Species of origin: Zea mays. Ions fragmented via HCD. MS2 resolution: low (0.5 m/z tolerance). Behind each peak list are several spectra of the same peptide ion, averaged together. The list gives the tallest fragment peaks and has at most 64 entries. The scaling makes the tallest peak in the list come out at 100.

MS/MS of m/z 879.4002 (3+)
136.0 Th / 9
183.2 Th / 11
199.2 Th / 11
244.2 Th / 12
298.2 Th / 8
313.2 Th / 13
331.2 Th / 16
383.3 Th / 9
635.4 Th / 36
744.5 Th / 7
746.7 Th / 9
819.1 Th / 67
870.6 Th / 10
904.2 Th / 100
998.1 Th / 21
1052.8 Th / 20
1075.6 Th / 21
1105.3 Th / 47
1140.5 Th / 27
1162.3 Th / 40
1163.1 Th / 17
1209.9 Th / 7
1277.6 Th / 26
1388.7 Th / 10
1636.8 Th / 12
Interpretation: SLLNSEWGLSGSQHNFEDSENASK (high)
Modifications: none
Chemical formula: C111H166N32O43
Calculated monoisotopic mass: 2635.1787 Da
Share of listed intensity explained: 75%
Order taken from the database: S1-L3, S5-W7, G8-L9, S10-G11, S12-Q13, N15-D18, S19-K24
Ions assigned: 183.2: b(2)-H2O; 635.4: y(6); 746.7: y(13)(2+); 819.1: y(15)(2+); 870.6: b(16)-H2O(2+) or b(8)-NH3; 904.2: y(17)(2+); 1052.8: y(19)-H2O(2+); 1105.3: y(20)(2+); 1140.5: y(10); 1162.3: y(21)(2+); 1209.9: y(22)-H2O(2+); 1277.6: y(11); 1388.7: y(12)-NH3; 1636.8: y(15)